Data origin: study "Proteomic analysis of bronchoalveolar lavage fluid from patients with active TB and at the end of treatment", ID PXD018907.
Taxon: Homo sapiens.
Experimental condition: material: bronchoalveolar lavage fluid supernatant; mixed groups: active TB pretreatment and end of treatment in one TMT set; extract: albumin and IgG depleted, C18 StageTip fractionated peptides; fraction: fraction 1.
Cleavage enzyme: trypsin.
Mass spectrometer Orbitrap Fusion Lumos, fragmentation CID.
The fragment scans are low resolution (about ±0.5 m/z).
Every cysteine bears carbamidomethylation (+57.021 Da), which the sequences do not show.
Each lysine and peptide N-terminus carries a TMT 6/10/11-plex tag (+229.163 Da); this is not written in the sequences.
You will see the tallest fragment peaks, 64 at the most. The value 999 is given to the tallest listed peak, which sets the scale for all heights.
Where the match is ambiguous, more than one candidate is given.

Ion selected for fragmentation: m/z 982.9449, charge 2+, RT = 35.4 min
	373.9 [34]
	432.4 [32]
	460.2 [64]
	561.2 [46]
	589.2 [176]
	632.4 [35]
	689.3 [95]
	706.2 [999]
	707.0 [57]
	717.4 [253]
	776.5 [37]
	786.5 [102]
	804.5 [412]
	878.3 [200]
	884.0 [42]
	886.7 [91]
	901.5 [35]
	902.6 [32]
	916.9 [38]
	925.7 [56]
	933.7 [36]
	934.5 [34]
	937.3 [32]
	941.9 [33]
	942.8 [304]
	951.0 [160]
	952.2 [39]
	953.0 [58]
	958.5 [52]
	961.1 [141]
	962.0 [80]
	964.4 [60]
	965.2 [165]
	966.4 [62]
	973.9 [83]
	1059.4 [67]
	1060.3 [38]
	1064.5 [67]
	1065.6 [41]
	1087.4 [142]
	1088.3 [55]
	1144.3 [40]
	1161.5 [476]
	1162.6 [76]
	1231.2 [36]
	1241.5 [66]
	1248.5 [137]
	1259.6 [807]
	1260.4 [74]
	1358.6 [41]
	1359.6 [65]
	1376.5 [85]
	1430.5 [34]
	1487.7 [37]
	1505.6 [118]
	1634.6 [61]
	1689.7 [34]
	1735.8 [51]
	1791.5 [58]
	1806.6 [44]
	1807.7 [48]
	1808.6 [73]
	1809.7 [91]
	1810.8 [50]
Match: TEEQSPGEGDGNCVTR, confident, 99%
Modifications: only the fixed ones
Mass error: +0.4 ppm
Explained intensity: 71%
Cleavages seen: 11 of 15
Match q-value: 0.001
Protein's organism: Homo sapiens
Neutral mass: 1963.875 Da
What each peak is:
mz,ion
432.4,a2
460.2,b2
561.2,a3
589.2,b3
689.3,a4 or y6-17
706.2,y6
717.4,b4
776.5,a5
786.5,b5-18
804.5,b5
878.3,y8
901.5,b6
958.5,b7
973.9,parent-18(2+)
1059.4,a8
1064.5,y10
1065.6,y10 M+1
1087.4,b8
1088.3,b8 M+1
1161.5,y11
1162.6,y11 M+1
1241.5,b10-18
1248.5,y12
1259.6,b10
1260.4,b10 M+1
1358.6,y13-18
1359.6,y13-17
1376.5,y13
1430.5,b12
1487.7,y14-18
1505.6,y14
1634.6,y15
1689.7,b14